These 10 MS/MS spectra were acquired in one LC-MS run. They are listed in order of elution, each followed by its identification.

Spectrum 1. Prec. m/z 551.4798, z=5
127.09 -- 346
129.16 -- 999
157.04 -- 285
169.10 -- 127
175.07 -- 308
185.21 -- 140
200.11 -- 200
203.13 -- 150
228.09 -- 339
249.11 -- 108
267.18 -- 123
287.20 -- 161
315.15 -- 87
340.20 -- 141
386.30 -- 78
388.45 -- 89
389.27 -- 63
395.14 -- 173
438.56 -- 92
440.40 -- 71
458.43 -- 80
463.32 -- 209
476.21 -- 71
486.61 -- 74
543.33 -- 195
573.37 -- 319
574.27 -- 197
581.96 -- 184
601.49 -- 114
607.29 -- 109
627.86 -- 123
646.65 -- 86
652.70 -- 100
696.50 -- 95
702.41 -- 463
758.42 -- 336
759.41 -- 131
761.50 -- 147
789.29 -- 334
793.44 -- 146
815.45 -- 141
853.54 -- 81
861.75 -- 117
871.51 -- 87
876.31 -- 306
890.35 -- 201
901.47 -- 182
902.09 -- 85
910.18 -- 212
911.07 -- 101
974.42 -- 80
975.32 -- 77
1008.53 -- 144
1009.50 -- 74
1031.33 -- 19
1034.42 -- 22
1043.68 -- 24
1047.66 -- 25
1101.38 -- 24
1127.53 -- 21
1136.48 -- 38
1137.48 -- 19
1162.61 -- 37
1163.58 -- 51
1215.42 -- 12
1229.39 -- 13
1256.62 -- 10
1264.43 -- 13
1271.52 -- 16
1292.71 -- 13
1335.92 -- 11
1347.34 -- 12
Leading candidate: GVAM[+15.9949]NPVEHPFGGGNHQHIGKPSTIR
Assignment confidence: 0.98
Mods: oxidation on M4
Formula: C119H185N39O35S
Annotation: a2 129.16; b2 157.04; y1 175.07; a3 200.11; b3 228.09; y5(2+) 287.20; y5 573.37; y7 758.42; y7 iso1 759.41; b23(3+) 789.29; y16(2+) 853.54; y8 871.51; y17(2+) 902.09; y9 1008.53; y9 iso1 1009.50; y10 1136.48; y10 iso1 1137.48

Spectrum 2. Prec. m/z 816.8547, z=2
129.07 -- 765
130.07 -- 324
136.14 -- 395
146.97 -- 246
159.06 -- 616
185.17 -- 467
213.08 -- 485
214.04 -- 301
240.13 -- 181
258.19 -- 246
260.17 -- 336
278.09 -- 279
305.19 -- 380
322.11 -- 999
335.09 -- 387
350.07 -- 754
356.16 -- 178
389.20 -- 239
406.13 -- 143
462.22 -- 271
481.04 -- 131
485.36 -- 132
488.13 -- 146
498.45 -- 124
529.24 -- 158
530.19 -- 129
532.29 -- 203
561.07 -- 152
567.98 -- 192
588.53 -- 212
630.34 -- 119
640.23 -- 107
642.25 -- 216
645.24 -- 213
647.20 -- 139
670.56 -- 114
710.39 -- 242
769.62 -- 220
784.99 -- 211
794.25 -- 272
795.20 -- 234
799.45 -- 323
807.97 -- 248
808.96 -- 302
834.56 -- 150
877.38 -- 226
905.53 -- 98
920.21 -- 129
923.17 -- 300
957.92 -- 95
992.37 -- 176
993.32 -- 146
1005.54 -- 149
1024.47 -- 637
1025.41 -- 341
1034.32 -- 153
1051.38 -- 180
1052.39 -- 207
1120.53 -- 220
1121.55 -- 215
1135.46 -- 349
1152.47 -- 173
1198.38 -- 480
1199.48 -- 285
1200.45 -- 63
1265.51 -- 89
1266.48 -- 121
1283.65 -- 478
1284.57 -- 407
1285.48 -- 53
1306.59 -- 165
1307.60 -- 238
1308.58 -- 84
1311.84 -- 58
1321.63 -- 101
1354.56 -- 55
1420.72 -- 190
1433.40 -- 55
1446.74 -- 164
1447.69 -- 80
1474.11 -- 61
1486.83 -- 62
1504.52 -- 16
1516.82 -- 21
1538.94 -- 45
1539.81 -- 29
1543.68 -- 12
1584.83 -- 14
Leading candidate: WYMQFDDDEKQK
Assignment confidence: 0.95
Mods: none
Formula: C73H101N17O24S
Annotation: y1-H2O 129.07; imm(Y) 136.14; y1 146.97; y2-NH3 258.19; a2 322.11; b2 350.07; b3 481.04; y4 532.29; y5-NH3 630.34; y10(2+) 642.25; y5 647.20; precursor-H2O(2+) 807.97; y7 877.38; y8 1024.47; y8 iso1 1025.41; y9 1152.47; y10-H2O 1265.51; y10-NH3 1266.48; y10 1283.65; y10 iso1 1284.57; y11 1446.74; y11 iso1 1447.69; b11 1486.83

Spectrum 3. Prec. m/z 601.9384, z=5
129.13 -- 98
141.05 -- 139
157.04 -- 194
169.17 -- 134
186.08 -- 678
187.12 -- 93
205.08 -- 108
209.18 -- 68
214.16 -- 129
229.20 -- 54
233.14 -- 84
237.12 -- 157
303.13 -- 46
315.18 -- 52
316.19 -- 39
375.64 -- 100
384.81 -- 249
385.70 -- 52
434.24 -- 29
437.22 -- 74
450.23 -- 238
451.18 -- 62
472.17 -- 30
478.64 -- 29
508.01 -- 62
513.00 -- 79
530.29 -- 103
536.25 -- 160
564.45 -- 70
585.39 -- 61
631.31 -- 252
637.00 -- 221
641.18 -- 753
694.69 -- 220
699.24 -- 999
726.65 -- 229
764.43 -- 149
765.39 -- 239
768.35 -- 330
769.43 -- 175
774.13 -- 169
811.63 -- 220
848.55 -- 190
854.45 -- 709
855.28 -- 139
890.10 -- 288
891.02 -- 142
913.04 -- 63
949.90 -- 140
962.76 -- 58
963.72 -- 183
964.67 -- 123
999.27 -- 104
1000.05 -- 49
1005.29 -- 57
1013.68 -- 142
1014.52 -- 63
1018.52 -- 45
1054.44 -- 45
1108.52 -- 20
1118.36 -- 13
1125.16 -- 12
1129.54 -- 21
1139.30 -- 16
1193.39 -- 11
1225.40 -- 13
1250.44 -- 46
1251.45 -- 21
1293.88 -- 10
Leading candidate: NVTMPAVFRAPIRPDIVNFVHTNLRK
Assignment confidence: 0.99
Mods: none
Formula: C136H221N41O34S
Annotation: y1-H2O 129.13; a2 186.08; b2 214.16; y2 303.13; b3 315.18; y6(2+) 384.81; y7(2+) 434.24; y8(2+) 508.01; y4 530.29; y5 631.31; y19(3+) 765.39; y6 768.35; y6 iso1 769.43; y22(3+) 854.45; b16(2+) 890.10

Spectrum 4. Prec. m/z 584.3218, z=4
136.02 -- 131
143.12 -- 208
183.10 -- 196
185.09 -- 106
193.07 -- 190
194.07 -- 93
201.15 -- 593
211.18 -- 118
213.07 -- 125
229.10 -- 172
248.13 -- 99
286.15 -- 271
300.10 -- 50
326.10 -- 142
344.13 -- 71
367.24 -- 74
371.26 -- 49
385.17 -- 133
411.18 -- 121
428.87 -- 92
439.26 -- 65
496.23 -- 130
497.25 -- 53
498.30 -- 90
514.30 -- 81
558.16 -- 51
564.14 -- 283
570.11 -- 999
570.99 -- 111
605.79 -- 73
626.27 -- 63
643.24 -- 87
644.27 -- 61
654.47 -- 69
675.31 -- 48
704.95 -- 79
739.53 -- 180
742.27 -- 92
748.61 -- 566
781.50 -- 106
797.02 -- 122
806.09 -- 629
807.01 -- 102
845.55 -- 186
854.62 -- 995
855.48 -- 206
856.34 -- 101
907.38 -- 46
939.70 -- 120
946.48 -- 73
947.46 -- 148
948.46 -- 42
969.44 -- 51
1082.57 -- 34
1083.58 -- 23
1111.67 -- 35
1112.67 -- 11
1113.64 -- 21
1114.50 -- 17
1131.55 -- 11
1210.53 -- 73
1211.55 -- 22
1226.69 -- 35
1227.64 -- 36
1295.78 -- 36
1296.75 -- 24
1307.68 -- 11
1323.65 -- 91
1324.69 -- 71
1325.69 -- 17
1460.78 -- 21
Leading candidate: EVDIGIPDSTGRLEILQIHTK
Assignment confidence: 0.99
Mods: none
Formula: C102H172N28O34
Annotation: y3(2+) 193.07; a2 201.15; b2-H2O 211.18; b2 229.10; y2 248.13; b3-H2O 326.10; b3 344.13; y3-H2O 367.24; y3 385.17; b4-H2O 439.26; b5-H2O 496.23; b5-H2O iso1 497.25; y4 498.30; b5 or b10(2+) 514.30; y15(3+) 570.11; y5 626.27; y11(2+) 654.47; y12(2+) 704.95; y6 739.53; b14(2+) 742.27; y13(2+) 748.61; y14-H2O(2+) 797.02; y14(2+) 806.09; y15-H2O(2+) 845.55; y15(2+) 854.62; y17(2+) 939.70; y11 1307.68

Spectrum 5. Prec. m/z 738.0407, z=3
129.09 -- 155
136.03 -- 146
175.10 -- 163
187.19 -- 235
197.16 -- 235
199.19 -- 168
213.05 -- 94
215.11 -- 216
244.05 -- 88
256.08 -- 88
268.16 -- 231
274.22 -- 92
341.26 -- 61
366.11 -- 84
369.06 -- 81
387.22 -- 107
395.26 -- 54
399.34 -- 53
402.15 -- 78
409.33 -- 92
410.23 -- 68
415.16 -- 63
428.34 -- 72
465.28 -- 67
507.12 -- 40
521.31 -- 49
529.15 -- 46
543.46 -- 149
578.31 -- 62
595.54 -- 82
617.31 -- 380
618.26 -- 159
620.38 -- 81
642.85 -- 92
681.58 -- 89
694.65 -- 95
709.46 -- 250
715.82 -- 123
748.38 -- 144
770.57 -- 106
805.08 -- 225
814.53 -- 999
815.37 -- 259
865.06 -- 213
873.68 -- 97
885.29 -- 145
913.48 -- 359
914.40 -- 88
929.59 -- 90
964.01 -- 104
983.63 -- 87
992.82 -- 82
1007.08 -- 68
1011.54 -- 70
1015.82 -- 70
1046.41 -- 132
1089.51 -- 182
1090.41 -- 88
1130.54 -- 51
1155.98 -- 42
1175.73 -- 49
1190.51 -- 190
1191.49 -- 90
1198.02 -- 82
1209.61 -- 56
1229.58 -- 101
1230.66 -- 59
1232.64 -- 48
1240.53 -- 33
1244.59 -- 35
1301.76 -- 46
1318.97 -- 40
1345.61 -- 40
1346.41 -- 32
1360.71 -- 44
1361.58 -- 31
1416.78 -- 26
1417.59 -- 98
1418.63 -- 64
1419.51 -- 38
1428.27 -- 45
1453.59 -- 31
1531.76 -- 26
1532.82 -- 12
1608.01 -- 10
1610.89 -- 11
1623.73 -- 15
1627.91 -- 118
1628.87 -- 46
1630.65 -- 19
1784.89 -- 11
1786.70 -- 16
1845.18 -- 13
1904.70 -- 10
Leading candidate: LTATPTPLGGLTGFHMPTEDR
Assignment confidence: 0.99
Mods: none
Formula: C97H154N26O31S
Annotation: y1 175.10; a2 187.19; b2-H2O 197.16; b2 215.11; b3-H2O 268.16; b4 387.22; y3-NH3 402.15; y15(3+) 543.46; y5 617.31; y5 iso1 618.26; y13(2+) 709.46; y6 748.38; y15(2+) 814.53; y16(2+) 865.06; y7 885.29; y17(2+) 913.48; y18(2+) 964.01; y9 1089.51; y9 iso1 1090.41; y10 1190.51; y10 iso1 1191.49; y12 1360.71; y12 iso1 1361.58; y13 1417.59; y13 iso1 1418.63; y15 1627.91; y15 iso1 1628.87

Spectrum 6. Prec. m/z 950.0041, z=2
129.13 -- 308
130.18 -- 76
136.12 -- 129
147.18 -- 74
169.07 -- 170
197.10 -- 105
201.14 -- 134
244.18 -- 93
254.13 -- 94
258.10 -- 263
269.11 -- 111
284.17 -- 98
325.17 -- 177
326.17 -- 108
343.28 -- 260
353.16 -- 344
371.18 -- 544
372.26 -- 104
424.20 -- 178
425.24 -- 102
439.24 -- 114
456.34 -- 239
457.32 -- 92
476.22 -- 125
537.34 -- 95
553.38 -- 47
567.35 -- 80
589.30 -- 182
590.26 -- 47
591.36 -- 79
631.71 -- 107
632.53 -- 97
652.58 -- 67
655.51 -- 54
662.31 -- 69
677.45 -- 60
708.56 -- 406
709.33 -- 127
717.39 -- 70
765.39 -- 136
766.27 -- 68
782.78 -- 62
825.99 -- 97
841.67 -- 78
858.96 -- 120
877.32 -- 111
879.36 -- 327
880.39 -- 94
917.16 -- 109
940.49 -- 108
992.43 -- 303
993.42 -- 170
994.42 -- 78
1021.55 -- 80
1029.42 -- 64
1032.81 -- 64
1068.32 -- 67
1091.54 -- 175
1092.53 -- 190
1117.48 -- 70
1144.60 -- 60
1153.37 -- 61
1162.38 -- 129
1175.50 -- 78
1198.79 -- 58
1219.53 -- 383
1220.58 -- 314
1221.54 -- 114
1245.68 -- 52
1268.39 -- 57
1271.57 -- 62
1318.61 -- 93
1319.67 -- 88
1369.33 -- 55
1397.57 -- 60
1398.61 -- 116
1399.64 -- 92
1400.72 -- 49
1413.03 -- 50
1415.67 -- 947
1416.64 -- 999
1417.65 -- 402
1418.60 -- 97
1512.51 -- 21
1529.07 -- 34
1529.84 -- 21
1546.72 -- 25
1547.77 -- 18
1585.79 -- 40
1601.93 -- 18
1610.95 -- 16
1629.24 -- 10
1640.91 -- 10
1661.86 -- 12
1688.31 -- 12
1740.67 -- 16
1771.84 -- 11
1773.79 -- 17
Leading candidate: ISLGLPVGAVINCADNTGGK
Assignment confidence: 0.99
Mods: none
Formula: C81H139N23O27S
Annotation: y1-H2O 129.13; y1 147.18; b2 201.14; y3-NH3 244.18; a4 343.28; b4-H2O 353.16; b4 371.18; b4 iso1 372.26; a5 456.34; y5 476.22; y11-H2O(2+) 537.34; a6 553.38; y6 591.36; y7 662.31; y15(2+) 708.56; y8 765.39; y8 iso1 766.27; y9 879.36; y9 iso1 880.39; y10 992.43; y10 iso1 993.42; y11 1091.54; y12-H2O 1144.60; y13 1219.53; y13 iso1 1220.58; y14 1318.61; y14 iso1 1319.67; y15-H2O 1397.57; y15-NH3 1398.61; y15-NH3 iso1 1399.64; y15 1415.67; y15 iso1 1416.64; y17 1585.79

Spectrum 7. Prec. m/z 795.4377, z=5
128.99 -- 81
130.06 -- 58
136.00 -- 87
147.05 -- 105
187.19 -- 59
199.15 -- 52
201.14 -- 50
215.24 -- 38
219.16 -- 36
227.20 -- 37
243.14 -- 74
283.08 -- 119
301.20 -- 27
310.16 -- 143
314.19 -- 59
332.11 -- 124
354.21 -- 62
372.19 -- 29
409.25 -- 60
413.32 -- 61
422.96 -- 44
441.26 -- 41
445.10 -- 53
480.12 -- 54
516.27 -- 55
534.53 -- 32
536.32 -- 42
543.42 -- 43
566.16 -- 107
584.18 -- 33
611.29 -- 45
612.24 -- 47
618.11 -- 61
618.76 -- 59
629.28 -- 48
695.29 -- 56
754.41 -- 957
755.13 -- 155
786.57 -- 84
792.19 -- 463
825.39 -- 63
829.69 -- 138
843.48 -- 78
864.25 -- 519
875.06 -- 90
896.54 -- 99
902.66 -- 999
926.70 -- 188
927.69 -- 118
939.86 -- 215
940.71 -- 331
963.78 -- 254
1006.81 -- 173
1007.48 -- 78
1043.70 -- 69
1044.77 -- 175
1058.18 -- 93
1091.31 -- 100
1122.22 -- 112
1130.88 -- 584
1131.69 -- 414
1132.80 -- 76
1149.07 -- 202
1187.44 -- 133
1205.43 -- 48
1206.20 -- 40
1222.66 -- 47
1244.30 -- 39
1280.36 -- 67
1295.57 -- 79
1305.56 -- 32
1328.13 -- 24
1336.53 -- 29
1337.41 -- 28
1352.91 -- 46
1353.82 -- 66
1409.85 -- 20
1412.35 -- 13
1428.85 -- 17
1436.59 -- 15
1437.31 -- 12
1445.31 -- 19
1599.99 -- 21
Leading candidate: EGNASGITLLEALDCIIPPQRPTNKPLRLPLQDVYK
Assignment confidence: 0.99
Mods: none
Formula: C177H294N48O53S
Annotation: y1-H2O 128.99; imm(Y) 136.00; y1 147.05; b2 187.19; b3-H2O 283.08; b3 301.20; y2 310.16; b4-H2O 354.21; b4 372.19; y3 409.25; b5-H2O 441.26; b6 516.27; b7-H2O 611.29; b7-NH3 612.24; b7 629.28; y19(3+) 754.41; b9-H2O 825.39; y21(3+) 829.69; b9 843.48; y22(3+) 864.25; y23(3+) 902.66; y24(3+) 939.86; y25(3+) 963.78; y26(3+) 1006.81; y19(2+) 1130.88; y20(2+) 1187.44; y22(2+) 1295.57; y23(2+) 1352.91

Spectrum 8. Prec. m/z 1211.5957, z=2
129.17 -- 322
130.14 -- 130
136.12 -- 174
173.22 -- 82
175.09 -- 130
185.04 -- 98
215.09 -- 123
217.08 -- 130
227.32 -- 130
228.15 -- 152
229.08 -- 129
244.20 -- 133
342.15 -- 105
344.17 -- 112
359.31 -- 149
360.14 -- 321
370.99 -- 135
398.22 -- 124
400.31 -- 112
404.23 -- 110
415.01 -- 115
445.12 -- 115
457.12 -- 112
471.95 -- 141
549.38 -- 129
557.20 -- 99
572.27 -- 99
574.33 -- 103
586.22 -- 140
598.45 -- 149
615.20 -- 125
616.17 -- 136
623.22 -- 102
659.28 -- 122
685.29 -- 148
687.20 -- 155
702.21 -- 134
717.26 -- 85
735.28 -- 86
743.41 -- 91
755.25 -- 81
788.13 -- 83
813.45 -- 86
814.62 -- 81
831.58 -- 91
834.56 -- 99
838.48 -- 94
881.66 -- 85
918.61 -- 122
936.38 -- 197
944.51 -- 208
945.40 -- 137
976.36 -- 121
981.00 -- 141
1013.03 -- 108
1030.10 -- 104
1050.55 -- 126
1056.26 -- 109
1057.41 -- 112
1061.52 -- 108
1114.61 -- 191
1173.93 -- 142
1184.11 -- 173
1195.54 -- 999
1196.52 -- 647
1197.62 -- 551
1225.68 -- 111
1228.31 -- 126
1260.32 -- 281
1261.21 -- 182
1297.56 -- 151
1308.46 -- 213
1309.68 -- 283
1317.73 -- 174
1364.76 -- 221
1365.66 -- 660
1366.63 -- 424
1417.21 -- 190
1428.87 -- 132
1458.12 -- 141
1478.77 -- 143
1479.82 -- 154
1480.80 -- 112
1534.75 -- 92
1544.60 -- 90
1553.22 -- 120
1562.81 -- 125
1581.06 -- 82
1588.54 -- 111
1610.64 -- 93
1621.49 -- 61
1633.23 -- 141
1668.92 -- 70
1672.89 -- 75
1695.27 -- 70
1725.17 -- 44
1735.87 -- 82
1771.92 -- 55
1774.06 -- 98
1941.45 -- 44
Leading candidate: LMDLDVEQLGIPEQEYSCVIK
Assignment confidence: 0.90
Mods: none
Formula: C106H172N24O36S2
Annotation: y1-H2O 129.17; imm(Y) 136.12; a2 217.08; b3-H2O or y3-NH3 342.15; y3 359.31; b3 360.14; a4 or y4-NH3 445.12; y5 549.38; y10(2+) 598.45; a6 659.28; b6 687.20; b8 944.51; b8 iso1 945.40; b9 1057.41; b10 1114.61; y10 1195.54; y10 iso1 1196.52; y11 1308.46; y12 1365.66; y12 iso1 1366.63; y13 1478.77; y13 iso1 1479.82; y15 1735.87

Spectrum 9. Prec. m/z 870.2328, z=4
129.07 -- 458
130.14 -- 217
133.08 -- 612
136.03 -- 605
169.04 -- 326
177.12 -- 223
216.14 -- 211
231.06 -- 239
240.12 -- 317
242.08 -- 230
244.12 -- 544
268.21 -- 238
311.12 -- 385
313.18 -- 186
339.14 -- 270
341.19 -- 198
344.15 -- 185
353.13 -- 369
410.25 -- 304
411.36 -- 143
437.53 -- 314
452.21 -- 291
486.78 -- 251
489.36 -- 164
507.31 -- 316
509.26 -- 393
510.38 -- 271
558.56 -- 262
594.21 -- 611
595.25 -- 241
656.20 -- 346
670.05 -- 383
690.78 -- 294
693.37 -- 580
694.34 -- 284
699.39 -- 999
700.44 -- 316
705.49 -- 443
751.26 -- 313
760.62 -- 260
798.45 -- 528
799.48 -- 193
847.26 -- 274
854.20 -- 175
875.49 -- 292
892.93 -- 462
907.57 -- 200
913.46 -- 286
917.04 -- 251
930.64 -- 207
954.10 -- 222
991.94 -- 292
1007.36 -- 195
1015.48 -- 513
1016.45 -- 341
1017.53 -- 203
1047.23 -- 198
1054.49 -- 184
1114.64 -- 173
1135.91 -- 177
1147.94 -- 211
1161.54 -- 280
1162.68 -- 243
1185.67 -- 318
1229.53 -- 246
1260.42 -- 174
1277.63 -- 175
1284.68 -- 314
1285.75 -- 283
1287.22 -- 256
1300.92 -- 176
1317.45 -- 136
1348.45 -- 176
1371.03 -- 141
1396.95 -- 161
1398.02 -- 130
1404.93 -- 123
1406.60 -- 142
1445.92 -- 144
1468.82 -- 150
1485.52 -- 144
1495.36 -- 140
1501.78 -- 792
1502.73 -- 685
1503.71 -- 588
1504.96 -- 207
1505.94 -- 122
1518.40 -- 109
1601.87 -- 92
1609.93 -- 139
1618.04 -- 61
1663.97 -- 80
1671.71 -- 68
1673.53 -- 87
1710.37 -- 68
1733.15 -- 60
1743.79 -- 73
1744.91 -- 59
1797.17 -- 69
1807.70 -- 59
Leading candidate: AAPAPVAAPTPAVAVPSPAVAAVPSGVFTDVPISNIR
Assignment confidence: 0.99
Mods: none
Formula: C159H257N41O46
Annotation: b3 240.12; b4 311.12; y4 or b6-H2O 489.36; b6 507.31; y6 699.39; y6 iso1 700.44; y7 798.45; y7 iso1 799.48; y8 913.46; b22-H2O(2+) 930.64; b12 1015.48; b12 iso1 1016.45; b13 1114.64; y10 1161.54; y10 iso1 1162.68; b14 1185.67; b15 1284.68; b15 iso1 1285.75; b17 1468.82; b33(2+) 1495.36; y14 1501.78; y14 iso1 1502.73; y16 1671.71

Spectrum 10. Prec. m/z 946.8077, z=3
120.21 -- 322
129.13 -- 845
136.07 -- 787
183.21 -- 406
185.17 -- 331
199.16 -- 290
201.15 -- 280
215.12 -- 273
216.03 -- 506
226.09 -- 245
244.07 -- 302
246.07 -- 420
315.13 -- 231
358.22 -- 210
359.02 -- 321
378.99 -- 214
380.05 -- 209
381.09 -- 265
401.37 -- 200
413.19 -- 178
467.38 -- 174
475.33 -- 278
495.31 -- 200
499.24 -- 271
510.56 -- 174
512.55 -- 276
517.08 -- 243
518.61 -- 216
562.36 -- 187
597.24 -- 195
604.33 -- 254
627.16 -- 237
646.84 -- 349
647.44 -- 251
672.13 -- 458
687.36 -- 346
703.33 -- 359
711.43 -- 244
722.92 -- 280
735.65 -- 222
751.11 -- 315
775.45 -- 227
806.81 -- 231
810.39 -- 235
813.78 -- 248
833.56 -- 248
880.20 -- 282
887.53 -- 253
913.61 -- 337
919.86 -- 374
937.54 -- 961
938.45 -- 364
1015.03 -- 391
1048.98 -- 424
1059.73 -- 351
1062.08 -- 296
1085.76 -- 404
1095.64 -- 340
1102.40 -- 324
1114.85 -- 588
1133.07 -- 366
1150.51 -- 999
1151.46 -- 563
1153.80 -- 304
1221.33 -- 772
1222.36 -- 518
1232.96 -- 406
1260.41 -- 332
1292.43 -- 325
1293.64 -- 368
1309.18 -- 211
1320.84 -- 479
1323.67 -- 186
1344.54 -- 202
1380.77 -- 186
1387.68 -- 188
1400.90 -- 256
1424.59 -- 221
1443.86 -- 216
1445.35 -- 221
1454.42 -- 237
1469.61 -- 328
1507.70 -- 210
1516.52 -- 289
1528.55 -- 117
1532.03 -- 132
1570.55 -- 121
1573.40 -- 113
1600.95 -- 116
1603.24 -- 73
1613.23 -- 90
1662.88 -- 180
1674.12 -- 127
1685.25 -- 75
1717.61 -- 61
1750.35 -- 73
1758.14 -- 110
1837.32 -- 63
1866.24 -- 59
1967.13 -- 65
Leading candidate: NMITGTSQADCAVLIVAGGVGEFEAGISK
Assignment confidence: 0.99
Mods: none
Formula: C121H200N32O42S2
Annotation: imm(F) 120.21; y1-H2O 129.13; b2 246.07; b3 359.02; y5 475.33; b5-H2O 499.24; b5 517.08; b12(2+) 597.24; y6 604.33; b7-H2O 687.36; b14(2+) 703.33; b15-H2O(2+) or y7 751.11; b8 833.56; y8 880.20; y9 937.54; y9 iso1 938.45; y12 1150.51; y12 iso1 1151.46; y13 1221.33; y13 iso1 1222.36; b13 1292.43; y14 1320.84; b14-H2O 1387.68

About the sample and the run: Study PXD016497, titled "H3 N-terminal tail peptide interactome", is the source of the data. This one is from Xenopus laevis. Experimental condition: material: egg extract; extract: biotinylated H3.3 N-terminal tail peptide pull-down, streptavidin beads. The digest was prepared with trypsin. Peptides were fragmented with HCD and the spectra were recorded on Orbitrap Fusion. Expect fragment mass errors of up to 0.5 m/z.